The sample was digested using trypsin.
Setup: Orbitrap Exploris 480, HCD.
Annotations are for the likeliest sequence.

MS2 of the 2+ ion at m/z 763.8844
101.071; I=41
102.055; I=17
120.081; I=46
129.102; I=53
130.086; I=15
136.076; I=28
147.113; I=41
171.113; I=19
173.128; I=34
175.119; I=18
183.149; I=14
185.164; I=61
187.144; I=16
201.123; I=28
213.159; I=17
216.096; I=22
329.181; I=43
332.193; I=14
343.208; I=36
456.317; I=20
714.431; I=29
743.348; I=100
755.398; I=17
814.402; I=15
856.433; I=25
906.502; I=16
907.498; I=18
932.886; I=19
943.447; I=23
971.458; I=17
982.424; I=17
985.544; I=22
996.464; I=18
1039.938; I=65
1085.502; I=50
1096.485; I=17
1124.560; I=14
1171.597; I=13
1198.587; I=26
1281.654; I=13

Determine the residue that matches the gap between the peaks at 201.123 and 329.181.
The step is 128.058; glutamine (Q) has residue mass 128.059 and matches it.

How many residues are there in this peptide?
Its length is 14 residues.

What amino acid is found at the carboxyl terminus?
Arginine, i.e. R.

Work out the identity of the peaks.
  743.348 y7
  1085.502 y10
  329.181 b3
  101.071 Imm-Q
  343.208 y3
  173.128 a2
  201.123 b2
  1198.587 y11
  856.433 y8
  175.119 y1
  971.458 y9

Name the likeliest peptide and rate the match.
  SIQINDLPGMDPAR | 99%